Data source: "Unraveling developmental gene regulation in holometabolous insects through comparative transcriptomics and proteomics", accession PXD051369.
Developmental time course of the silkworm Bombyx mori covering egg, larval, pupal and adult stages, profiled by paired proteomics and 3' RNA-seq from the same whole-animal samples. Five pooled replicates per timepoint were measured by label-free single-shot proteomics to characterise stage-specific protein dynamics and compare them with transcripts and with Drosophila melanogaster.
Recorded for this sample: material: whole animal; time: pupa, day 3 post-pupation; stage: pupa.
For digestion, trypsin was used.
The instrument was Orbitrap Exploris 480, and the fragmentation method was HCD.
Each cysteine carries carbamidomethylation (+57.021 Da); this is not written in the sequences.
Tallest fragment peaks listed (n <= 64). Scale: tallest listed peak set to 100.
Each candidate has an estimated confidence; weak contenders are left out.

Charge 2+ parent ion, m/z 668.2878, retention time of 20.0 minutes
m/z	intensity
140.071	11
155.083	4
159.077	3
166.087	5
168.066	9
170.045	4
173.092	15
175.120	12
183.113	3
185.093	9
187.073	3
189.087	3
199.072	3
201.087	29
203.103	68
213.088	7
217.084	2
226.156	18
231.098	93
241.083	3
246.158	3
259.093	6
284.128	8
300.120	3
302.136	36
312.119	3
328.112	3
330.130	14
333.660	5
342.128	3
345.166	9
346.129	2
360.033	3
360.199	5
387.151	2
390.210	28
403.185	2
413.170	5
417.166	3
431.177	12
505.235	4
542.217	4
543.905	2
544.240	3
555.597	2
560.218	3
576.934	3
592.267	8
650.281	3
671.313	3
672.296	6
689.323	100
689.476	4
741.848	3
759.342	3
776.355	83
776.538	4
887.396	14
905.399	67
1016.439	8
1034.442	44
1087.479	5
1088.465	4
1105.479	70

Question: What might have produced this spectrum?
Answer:
  TEAEESPSDSQR, probability 0.99

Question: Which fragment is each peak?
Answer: int. EA-CO = 173.092, y(1) = 175.120, int. SP = 185.093, int. ES-CO = 189.087, int. ES-H2O = 199.072, int. EA = 201.087, a(2) = 203.103, b(2)-H2O = 213.088, int. ES = 217.084, b(2) = 231.098, int. EE-H2O = 241.083, int. EE = 259.093, b(3)-H2O = 284.128, int. PSD = 300.120, b(3) = 302.136, int. EAE-H2O = 312.119, int. EAE = 330.130, y(6)++ = 345.166, int. SPSD = 387.151, y(3) = 390.210, a(4) = 403.185, b(4)-H2O = 413.170, int. AEES = 417.166, b(4) = 431.177, y(4) = 505.235, y(10)-H2O++ = 544.240, b(5) = 560.218, y(5) = 592.267, y(6)-H2O = 671.313, y(6)-NH3 = 672.296, y(6) = 689.323, y(7) = 776.355, y(8)-H2O = 887.396, y(8) = 905.399, y(9)-H2O = 1016.439, y(9) = 1034.442, y(10) = 1105.479

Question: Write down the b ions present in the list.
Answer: b2, b3, b4 and b5.

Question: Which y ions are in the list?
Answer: y1, y3, y4, y5, y6, y7, y8, y9 and y10.

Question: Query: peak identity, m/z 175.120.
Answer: m/z 175.120 is identified as y(1), representing the last residue (R), charge 1+.

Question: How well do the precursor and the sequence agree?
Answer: By calculation the m/z is 668.2866, which means an error of +1.8 ppm.